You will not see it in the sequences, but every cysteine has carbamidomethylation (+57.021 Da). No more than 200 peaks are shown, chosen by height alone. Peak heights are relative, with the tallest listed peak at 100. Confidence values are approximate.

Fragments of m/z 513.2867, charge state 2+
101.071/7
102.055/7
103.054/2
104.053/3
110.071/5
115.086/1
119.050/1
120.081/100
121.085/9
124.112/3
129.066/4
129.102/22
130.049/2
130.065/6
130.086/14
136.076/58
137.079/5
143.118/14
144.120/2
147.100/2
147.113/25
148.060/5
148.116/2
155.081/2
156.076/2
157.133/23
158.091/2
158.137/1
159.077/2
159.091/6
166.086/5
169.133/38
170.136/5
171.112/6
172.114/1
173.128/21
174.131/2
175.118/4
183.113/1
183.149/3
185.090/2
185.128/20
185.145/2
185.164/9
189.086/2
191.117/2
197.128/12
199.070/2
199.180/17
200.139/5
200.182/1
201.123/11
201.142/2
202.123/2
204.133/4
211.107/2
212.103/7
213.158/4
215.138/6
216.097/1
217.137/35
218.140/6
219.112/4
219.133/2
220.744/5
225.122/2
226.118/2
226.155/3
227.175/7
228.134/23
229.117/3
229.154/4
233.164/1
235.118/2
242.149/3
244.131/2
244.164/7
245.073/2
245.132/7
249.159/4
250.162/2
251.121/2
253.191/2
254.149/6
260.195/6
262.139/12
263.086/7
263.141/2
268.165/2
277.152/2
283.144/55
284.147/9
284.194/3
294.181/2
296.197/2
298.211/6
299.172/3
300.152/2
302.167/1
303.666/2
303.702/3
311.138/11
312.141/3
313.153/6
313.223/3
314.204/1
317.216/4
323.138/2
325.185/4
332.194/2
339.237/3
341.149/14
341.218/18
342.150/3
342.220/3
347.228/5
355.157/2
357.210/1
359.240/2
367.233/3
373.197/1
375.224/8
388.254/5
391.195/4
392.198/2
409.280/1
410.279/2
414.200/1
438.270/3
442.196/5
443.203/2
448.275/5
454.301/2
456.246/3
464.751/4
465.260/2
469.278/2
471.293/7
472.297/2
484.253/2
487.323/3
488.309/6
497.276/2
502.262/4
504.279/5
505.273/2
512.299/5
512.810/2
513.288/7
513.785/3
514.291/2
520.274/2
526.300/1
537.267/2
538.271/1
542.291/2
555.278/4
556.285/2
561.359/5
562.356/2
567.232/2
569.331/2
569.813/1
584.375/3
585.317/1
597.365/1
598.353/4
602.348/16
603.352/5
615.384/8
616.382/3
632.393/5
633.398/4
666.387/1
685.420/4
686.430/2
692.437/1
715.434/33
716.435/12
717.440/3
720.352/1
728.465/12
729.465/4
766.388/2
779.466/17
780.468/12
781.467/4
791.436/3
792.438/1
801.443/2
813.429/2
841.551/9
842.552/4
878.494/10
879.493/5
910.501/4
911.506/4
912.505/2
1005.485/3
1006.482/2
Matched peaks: y1 +K at 147.11, y2 +D at 262.14, y3 +L at 375.22, y4 +L at 488.31, y5 +N at 602.35, y6 +I at 715.43, y7 +Y at 878.49, b2 +FY at 311.14, y1-H2O at 129.10, y1-NH3 at 130.09, y2-H2O at 244.13, y3-H2O at 357.21, y5-NH3 at 585.32, a2 at 283.14, parent-H2O²⁺ at 504.28, parent²⁺ at 513.29, internal INL at 341.22, internal YIN at 391.20, internal INLL at 454.30, internal NLLD at 456.25, imm F at 120.08, imm Y at 136.08, imm F M+1 at 121.09, imm Y M+1 at 137.08, y1 M+1 at 148.12, y2 M+1 at 263.14, a2 M+1 at 284.15, b2 M+1 at 312.14, internal INL M+1 at 342.22, parent²⁺ M+1 at 513.79, parent²⁺ M+2 at 514.29, y5 M+1 at 603.35, y6 M+1 at 716.44, y6 M+2 at 717.44, y7 M+1 at 879.49
Leading candidate: FYINLLDK
Confidence: 75%
Not ruled out: FYLNLLDK (confidence 25%)
The I/L forms fit the peaks equally well.
Observed mass: 1024.559 Da
Probable co-eluting peptide: IMFALTSIK (2+), giving b2 at 245.13, y2 at 260.20, y3 at 347.23, b3 at 392.20, y4 at 448.28, y5 at 561.36, y6 at 632.39, y7 at 779.47, y8 at 910.50

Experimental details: Material from Arabidopsis thaliana was analysed. Sample conditions: material: anthers; time: flower stage 12-15; genotype: QQS overexpression (35S:QQS-Flag); extract: anti-FLAG immunoprecipitation. Digestion enzyme: trypsin. Setup: LTQ, HCD.